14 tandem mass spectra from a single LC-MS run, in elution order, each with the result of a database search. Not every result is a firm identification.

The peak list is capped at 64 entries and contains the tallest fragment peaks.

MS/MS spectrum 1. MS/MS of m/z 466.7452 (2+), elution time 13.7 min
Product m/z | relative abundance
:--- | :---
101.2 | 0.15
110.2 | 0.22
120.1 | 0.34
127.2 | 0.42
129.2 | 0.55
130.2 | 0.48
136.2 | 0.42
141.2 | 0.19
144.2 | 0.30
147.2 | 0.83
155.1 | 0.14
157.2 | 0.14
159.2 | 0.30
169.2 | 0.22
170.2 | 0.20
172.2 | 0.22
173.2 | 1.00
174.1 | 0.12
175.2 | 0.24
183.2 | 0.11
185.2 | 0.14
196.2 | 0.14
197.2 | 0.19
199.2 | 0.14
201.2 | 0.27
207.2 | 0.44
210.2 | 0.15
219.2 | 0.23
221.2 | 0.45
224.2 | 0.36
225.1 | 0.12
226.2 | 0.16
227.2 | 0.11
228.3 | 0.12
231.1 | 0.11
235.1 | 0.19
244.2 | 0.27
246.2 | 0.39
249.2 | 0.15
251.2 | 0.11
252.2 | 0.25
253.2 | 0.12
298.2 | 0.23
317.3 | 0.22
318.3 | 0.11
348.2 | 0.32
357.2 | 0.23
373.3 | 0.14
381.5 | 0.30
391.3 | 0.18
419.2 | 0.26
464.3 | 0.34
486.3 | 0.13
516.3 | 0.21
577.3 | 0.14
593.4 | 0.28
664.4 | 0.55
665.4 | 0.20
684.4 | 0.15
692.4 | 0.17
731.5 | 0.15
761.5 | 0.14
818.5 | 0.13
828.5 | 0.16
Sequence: AFVEQNPK (60%)
Ions assigned: 120.1 F immonium; 129.2 y1-H2O; 147.2 y1; 201.2 b2-H2O; 219.2 b2; 226.2 y2-H2O; 244.2 y2; 486.3 y4

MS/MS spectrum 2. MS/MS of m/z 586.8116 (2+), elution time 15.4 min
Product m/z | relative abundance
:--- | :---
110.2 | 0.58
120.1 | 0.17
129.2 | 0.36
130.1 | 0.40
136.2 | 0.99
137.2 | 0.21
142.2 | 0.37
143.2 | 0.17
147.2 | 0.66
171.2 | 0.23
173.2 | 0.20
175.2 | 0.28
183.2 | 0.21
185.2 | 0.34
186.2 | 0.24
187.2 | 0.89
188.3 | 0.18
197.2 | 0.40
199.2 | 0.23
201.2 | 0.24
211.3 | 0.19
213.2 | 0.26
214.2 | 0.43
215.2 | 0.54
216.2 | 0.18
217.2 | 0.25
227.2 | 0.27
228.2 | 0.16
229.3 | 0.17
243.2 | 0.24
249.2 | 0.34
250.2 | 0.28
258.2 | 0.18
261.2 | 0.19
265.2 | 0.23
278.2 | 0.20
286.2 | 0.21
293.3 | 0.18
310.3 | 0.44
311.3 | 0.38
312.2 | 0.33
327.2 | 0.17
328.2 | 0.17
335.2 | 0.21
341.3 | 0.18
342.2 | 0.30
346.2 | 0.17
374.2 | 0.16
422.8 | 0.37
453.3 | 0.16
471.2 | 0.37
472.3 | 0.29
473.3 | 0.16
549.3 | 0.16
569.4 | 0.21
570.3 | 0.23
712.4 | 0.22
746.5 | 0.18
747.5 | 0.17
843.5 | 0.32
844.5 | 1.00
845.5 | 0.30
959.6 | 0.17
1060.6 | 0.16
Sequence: no confident match

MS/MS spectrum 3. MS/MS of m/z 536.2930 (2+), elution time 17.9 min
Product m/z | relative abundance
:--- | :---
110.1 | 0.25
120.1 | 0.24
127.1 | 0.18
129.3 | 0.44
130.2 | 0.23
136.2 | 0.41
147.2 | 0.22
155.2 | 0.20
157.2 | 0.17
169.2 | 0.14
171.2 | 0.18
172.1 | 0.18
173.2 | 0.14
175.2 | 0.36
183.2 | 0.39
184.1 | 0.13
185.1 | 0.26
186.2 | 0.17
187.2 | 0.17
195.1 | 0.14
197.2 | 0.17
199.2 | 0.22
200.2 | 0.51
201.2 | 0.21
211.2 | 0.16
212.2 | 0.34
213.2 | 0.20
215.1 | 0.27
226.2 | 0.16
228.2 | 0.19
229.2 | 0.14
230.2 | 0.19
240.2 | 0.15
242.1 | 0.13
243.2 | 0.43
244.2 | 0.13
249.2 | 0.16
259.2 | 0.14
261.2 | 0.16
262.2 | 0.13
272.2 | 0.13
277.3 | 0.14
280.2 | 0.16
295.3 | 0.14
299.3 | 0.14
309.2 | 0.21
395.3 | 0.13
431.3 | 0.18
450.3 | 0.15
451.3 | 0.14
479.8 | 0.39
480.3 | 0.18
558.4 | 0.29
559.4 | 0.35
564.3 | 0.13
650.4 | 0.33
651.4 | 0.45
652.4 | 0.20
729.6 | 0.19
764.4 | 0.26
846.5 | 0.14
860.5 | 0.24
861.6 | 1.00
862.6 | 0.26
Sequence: GGPPISLSSTR (50%)
Ions assigned: 157.2 y1-H2O; 175.2 y1; 212.2 b3; 259.2 y2-NH3; 309.2 b4; 450.3 y4; 650.4 y6; 860.5 y8

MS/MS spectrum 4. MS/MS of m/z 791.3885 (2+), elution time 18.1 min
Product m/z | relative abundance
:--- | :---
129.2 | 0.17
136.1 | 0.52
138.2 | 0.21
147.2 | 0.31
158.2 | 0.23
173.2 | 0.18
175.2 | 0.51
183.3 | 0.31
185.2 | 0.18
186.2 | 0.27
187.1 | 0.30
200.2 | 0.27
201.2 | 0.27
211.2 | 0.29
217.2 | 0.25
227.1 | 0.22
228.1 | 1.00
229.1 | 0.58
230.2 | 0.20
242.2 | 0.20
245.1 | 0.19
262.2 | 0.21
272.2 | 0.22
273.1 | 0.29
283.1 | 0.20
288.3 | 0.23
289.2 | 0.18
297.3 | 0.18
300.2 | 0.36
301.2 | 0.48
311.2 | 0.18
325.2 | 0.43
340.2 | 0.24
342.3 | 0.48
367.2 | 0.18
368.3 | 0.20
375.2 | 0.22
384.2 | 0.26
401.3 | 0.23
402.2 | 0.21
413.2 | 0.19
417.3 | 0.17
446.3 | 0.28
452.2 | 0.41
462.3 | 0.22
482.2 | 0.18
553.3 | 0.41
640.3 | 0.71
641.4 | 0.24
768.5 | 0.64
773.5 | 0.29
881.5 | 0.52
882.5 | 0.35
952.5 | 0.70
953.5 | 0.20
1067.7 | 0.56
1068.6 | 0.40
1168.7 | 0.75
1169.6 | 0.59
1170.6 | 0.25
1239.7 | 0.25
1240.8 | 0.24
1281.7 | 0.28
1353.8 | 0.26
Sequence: LNNATDALQSTYNR picked at isotope +1 (90%)
Ions assigned: 136.1 Y immonium; 158.2 y1-NH3; 175.2 y1; 200.2 a2; 211.2 b2-NH3; 228.1 b2; 272.2 y2-NH3; 289.2 y2; 325.2 b3-NH3; 342.3 b3; 413.2 b4; 452.2 y3; 553.3 y4; 640.3 y5; 641.4 y5 13C; 768.5 y6; 881.5 y7; 882.5 y7 13C; 952.5 y8; 953.5 y8 13C; 1067.7 y9; 1068.6 y9 13C; 1168.7 y10; 1169.6 y10 13C; 1239.7 y11; 1240.8 y11 13C; 1353.8 y12

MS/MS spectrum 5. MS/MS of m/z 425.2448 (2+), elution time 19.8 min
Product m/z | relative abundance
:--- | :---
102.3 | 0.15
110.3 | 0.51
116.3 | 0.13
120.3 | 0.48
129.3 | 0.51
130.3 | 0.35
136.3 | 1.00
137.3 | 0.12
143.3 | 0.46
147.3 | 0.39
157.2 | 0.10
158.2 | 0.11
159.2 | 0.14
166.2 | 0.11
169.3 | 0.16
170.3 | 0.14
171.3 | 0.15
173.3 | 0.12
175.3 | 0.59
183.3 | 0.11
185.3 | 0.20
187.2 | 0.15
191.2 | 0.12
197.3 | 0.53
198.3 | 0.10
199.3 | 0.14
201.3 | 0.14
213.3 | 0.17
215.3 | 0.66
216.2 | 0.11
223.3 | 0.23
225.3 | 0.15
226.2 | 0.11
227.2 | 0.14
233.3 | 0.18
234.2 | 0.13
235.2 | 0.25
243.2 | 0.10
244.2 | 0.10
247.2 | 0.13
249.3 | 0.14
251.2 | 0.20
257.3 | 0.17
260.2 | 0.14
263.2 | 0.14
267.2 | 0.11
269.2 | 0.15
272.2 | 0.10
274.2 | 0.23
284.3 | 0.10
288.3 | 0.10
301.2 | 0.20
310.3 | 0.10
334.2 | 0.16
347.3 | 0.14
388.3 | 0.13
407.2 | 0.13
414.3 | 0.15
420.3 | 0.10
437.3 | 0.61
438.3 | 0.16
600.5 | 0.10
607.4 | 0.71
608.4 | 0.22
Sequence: EIGIYVR (50%)
Ions assigned: 136.3 Y immonium; 175.3 y1; 215.3 a2; 225.3 b2-H2O; 243.2 b2; 272.2 a3; 274.2 y2; 437.3 y3; 438.3 y3 13C; 607.4 y5; 608.4 y5 13C

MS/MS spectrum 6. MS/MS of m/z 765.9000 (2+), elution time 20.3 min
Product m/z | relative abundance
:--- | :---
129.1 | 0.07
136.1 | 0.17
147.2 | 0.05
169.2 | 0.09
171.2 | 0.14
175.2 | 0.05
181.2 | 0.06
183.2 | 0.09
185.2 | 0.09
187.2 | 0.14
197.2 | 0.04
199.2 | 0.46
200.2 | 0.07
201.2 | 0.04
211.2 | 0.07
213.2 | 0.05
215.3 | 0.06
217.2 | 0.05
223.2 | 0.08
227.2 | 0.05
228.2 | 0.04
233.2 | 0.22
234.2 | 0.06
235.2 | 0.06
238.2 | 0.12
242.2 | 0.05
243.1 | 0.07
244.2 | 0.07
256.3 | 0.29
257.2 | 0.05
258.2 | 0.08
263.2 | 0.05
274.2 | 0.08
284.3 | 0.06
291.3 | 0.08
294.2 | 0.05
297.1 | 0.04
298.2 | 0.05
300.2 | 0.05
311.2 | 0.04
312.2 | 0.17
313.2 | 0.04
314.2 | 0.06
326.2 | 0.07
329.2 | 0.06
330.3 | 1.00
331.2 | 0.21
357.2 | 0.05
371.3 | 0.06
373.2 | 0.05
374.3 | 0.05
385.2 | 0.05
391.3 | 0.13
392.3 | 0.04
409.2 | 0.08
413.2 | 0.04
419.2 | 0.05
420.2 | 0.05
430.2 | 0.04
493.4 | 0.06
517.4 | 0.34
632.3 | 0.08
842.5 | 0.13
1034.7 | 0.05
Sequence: unidentified

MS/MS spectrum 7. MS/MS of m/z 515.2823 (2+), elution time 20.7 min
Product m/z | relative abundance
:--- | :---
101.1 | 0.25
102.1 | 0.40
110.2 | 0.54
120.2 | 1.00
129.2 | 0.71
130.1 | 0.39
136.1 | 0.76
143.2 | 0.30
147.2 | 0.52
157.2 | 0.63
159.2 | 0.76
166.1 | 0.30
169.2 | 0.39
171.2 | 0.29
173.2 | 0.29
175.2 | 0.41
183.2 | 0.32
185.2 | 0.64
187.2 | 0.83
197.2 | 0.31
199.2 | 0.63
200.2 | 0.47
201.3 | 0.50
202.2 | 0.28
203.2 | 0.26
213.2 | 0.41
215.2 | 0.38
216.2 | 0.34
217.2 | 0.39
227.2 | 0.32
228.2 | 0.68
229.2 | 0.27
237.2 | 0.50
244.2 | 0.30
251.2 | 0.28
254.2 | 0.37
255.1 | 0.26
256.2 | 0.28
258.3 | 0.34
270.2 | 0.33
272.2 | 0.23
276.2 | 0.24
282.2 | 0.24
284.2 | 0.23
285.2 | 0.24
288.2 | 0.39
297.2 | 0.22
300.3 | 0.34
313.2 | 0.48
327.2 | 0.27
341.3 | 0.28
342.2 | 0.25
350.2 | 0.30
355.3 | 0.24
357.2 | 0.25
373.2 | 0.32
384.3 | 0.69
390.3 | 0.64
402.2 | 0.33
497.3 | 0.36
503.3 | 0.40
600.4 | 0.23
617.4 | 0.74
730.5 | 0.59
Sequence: EGILNINEK (99%)
Ions assigned: 102.1 a1; 129.2 y1-H2O; 147.2 y1; 159.2 a2; 169.2 b2-H2O; 187.2 b2; 272.2 a3; 276.2 y2; 282.2 b3-H2O; 300.3 b3; 390.3 y3; 503.3 y4; 617.4 y5; 730.5 y6

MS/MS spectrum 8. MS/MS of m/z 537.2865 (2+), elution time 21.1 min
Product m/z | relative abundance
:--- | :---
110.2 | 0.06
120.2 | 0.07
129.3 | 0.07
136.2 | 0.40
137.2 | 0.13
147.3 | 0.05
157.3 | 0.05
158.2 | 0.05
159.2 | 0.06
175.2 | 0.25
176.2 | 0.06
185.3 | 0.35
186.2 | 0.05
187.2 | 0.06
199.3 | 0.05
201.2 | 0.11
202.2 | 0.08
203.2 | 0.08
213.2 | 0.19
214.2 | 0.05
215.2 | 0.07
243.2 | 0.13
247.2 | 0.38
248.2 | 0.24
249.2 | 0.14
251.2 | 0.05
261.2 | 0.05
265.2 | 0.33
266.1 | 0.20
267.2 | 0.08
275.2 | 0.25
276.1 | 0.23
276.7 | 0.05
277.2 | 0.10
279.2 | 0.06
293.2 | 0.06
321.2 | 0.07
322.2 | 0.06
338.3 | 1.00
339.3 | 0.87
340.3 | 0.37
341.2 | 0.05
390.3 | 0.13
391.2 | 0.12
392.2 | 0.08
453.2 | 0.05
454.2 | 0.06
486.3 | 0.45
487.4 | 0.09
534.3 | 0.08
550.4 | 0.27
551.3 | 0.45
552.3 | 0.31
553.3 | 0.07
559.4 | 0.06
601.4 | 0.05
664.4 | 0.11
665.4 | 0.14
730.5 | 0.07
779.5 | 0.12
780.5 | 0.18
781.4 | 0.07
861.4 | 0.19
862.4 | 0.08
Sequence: IVMEDPTLR (80%)
Ions assigned: 157.3 y1-H2O; 175.2 y1; 185.3 a2; 213.2 b2; 486.3 y4; 487.4 y4 13C; 601.4 y5; 730.5 y6; 861.4 y7; 862.4 y7 13C

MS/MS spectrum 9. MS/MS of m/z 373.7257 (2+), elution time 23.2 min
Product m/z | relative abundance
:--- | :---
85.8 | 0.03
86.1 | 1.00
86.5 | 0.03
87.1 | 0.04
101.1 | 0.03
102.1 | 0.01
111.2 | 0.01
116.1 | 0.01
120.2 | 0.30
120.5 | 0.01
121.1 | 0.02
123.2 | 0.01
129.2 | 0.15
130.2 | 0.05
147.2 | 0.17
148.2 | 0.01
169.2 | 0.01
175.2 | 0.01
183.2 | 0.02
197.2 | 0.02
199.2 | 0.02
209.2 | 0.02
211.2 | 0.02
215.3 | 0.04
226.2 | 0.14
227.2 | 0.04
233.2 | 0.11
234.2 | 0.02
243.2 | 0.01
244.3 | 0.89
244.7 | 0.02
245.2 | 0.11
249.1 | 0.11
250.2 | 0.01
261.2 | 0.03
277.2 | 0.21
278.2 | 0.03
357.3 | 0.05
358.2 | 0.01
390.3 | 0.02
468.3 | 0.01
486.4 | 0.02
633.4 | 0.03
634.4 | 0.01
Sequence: no reliable match

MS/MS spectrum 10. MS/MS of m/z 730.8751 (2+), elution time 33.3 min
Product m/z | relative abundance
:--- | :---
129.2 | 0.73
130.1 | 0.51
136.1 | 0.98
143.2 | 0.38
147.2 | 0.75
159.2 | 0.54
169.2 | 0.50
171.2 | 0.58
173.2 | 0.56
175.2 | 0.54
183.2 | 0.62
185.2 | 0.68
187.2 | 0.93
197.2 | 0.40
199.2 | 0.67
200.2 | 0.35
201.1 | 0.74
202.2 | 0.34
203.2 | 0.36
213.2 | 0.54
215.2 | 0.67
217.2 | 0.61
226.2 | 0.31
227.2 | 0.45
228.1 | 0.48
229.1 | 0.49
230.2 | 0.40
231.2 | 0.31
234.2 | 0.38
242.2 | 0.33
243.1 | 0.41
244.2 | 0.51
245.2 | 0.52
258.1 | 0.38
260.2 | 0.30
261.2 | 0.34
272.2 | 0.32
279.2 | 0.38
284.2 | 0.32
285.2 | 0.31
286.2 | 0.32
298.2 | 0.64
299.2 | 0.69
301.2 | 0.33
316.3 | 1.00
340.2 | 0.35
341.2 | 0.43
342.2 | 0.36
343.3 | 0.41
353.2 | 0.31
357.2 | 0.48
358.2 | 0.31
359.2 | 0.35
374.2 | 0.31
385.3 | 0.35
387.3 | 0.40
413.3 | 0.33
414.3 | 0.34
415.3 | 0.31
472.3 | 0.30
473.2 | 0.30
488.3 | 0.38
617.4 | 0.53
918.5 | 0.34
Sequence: VTDVQAMVENNLK (99%)
Ions assigned: 147.2 y1; 173.2 a2; 201.1 b2; 260.2 y2; 316.3 b3; 374.2 y3; 488.3 y4; 617.4 y5; 918.5 y8

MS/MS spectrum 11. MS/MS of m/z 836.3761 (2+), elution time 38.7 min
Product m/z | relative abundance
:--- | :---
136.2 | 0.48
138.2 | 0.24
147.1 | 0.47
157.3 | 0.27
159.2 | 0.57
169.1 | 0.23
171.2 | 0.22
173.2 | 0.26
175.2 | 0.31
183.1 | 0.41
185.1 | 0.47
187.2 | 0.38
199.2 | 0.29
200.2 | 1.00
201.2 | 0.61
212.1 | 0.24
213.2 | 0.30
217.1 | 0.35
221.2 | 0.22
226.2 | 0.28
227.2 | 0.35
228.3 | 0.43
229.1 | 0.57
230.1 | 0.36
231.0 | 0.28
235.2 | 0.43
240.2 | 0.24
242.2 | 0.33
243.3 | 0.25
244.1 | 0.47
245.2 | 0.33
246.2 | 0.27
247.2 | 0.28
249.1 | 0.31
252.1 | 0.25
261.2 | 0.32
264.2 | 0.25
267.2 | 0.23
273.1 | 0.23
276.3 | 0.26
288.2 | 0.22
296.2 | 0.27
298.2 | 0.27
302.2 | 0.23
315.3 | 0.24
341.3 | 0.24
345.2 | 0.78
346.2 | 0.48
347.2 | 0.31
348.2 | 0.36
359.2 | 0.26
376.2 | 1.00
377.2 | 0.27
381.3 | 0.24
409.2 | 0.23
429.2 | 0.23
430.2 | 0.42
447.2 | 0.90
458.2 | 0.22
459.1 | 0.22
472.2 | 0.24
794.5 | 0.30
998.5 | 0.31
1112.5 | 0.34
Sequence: [Acetyl]-ADFALNGFSSDQTEK (90%)
Ions assigned: 147.1 y1; 212.1 b2-NH3; 229.1 b2; 276.3 y2; 348.2 a3; 359.2 y3-H2O; 376.2 b3; 377.2 y3; 429.2 b4-H2O; 447.2 b4; 794.5 y7; 998.5 y9; 1112.5 y10

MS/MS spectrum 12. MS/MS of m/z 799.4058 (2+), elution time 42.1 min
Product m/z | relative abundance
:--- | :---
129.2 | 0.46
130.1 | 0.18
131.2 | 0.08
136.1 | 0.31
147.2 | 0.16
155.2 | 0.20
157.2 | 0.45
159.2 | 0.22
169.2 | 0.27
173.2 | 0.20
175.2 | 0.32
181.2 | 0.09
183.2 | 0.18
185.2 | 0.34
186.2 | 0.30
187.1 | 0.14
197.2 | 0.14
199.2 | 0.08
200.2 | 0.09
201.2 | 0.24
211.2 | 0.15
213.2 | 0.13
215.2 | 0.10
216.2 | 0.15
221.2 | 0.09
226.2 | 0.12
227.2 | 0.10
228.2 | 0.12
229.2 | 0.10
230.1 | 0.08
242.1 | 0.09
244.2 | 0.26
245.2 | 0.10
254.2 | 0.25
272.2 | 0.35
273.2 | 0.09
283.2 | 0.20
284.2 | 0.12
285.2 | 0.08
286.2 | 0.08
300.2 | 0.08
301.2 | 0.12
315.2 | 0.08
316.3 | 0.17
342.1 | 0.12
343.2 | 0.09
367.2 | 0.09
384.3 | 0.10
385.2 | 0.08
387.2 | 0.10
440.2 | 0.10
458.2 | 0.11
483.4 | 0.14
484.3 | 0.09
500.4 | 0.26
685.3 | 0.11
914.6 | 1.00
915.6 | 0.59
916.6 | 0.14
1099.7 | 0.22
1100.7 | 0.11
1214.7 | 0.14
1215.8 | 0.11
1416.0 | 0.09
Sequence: no confident match

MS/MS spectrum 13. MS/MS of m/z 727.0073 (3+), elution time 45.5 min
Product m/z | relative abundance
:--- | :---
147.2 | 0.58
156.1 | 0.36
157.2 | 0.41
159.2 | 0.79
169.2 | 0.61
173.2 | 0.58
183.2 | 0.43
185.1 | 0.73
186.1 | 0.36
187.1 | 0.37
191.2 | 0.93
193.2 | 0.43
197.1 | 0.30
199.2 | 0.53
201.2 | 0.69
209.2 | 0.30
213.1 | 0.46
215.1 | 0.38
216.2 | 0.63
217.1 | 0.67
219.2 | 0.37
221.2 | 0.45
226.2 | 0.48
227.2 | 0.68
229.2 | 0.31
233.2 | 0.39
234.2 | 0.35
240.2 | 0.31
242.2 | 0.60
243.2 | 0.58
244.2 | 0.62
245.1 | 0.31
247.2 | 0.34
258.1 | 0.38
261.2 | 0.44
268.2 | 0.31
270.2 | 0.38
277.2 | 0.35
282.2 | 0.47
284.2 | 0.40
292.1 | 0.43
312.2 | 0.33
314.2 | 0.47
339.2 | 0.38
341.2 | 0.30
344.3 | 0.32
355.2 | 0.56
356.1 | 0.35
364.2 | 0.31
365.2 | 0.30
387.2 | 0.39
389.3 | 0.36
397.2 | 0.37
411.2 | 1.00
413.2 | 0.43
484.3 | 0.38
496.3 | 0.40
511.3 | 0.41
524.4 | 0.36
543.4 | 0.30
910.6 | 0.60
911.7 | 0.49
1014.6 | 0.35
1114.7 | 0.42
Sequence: no reliable match

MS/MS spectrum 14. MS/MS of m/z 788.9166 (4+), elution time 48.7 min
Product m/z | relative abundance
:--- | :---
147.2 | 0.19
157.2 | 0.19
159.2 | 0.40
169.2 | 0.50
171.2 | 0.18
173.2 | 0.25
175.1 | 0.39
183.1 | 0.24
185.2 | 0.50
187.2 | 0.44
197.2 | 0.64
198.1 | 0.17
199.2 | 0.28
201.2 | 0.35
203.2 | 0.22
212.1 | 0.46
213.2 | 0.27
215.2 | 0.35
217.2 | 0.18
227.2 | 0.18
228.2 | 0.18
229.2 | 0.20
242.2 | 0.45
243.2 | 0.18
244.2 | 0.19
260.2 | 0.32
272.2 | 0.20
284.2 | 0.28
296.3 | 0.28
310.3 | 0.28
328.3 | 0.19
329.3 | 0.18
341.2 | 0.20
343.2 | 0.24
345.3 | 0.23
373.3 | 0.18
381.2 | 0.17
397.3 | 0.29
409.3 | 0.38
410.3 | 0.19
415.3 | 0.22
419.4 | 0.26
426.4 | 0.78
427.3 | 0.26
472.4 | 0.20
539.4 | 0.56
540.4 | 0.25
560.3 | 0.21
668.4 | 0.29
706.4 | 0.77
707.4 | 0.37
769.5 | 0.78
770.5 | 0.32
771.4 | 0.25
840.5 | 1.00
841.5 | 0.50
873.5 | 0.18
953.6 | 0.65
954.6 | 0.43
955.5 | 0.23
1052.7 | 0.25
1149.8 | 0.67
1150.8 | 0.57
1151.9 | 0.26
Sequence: no confident match

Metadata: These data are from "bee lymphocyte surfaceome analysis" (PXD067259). The sample was sourced from Apis mellifera. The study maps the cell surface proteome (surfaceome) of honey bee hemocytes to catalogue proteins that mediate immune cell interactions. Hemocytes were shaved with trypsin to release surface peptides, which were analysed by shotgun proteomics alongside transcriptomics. Experimental condition: material: hemocytes; extract: cell-surface tryptic shaving peptides. Digested with trypsin. Instrument: Orbitrap Exploris 240; fragmentation: HCD. Fragment tolerance: 0.5 m/z.